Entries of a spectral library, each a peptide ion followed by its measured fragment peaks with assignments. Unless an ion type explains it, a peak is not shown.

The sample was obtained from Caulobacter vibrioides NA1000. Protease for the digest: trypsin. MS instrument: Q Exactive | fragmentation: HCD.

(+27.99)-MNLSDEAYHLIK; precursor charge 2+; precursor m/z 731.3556
102.055 5 immonium E
104.053 21 immonium M
110.071 21 immonium H
129.102 34 y1-H2O
130.086 17 y1-NH3
136.075 21 immonium Y
147.113 44 y1
160.042 19 b1
256.074 22 b2-H2O
260.196 8 y2
274.085 100 b2
359.175 31 a3
364.231 6 int HLI
373.281 7 y3
387.170 36 b3
510.338 27 y4
673.400 10 y5
744.439 17 y6
873.476 6 y7
988.505 29 y8
1075.538 57 y9
Conf.: 0.85

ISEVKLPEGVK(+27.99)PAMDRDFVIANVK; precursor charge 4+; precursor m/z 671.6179
201.123 18 b2
228.170 14 y2-H2O
246.180 8 y2
316.149 6 int SEV
360.224 6 y3
431.262 6 y4
470.299 5 int EVKL
492.595 8 y13^3
557.329 27 b5
738.386 79 y13^2
738.882 100 y13^2+i
816.422 41 y14^2
857.459 21 y23^3
894.470 15 y16^2
953.527 8 b9
959.002 6 y17^2
1007.524 79 y18^2
1064.061 16 y19^2
Conf.: 0.90